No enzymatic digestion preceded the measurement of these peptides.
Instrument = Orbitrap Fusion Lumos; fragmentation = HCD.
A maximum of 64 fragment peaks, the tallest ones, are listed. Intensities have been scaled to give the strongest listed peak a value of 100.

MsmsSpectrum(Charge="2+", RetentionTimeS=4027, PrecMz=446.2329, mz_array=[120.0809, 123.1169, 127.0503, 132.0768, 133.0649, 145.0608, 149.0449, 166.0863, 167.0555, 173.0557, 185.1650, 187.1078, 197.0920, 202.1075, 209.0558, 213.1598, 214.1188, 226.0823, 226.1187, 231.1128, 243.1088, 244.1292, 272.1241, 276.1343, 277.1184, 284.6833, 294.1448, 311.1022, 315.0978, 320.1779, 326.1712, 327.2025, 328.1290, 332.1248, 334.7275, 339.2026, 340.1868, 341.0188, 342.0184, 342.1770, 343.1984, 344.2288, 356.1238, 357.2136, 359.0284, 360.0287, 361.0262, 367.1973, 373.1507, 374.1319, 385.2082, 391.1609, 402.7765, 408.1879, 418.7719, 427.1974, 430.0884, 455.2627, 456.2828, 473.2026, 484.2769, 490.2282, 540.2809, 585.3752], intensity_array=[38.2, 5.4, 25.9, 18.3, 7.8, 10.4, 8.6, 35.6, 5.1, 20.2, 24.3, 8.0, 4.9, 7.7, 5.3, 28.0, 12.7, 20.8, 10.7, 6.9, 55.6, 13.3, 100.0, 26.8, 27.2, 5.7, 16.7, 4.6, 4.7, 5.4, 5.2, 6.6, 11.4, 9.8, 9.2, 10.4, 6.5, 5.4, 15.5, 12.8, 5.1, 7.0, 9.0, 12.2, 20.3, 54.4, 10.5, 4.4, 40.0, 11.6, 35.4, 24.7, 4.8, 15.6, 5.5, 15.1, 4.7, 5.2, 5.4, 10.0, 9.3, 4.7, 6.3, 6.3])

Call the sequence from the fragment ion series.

The precursor has m/z 446.2329 and charge 2+, which gives a neutral mass of 890.451 Da.

y series from the C-terminal end, starting value H2O + H+ (19.018):
y1 166.0863: +147.0685 = F
y2 294.1448: +128.0585 = Q
y3 408.1879: +114.0431 = N
From the last y ion to the intact peptide (MH+): 483.27 = a stretch that the mass alone does not identify

b ladder (N-terminus first), start = proton (1.007):
b2 173.0557: +172.0484 = a mass that would fit D + G
b3 272.1241: +99.0684 = V
b4 385.2082: +113.0841 = L/I
b5 484.2769: +99.0687 = V
How far from the last b ion to MH+ minus water? 389.17 = a stretch that the mass alone does not identify

These steps get as far as {172.0484}VLVNQF, leaving the gaps open. Any L could be I.

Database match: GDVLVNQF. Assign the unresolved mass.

172.0484: GD, 172.048 by calculation
Peptide mass: 890.450 Da (calculated).

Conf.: 99%
Matched peaks: y1 166.0863 | y2 294.1448 | y3 408.1879 | b2 173.0557 | b3 272.1241 | b4 385.2082 | b5 484.2769 | y2-H2O 276.1343 | y2-NH3 277.1184 | y3-NH3 391.1609 | y4-NH3 490.2282 | b4-H2O 367.1973 | a2 145.0608 | a3 244.1292 | a4 357.2136 | a5 456.2828 | internal-LVN 327.2025 | internal-VNQ 342.1770 | internal-LVNQ 455.2627 | immonium F 120.0809